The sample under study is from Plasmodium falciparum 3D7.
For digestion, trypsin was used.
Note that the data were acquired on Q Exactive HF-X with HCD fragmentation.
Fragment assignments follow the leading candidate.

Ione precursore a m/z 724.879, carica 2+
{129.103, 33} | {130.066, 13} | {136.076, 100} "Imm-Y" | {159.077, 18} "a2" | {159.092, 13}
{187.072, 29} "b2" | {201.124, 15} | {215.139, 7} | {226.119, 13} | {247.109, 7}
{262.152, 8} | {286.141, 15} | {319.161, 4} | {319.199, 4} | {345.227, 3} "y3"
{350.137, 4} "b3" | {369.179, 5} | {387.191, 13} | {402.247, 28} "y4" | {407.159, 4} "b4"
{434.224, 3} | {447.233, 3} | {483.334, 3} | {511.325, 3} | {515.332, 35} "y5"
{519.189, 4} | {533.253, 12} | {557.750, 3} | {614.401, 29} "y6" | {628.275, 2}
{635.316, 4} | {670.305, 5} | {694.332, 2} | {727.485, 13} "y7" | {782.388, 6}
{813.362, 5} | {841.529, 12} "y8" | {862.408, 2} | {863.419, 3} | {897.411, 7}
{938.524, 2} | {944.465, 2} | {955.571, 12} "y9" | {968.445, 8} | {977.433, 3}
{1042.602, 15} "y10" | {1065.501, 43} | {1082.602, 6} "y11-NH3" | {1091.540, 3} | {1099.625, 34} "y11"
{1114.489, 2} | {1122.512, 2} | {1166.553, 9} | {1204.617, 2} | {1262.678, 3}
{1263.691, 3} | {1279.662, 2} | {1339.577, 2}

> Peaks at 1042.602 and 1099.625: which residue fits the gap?
Gap: 57.023 | Match: glycine (G) | Residue mass: 57.021

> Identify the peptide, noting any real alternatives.
DAYGSNNLVLGGLR
Conf.: 99%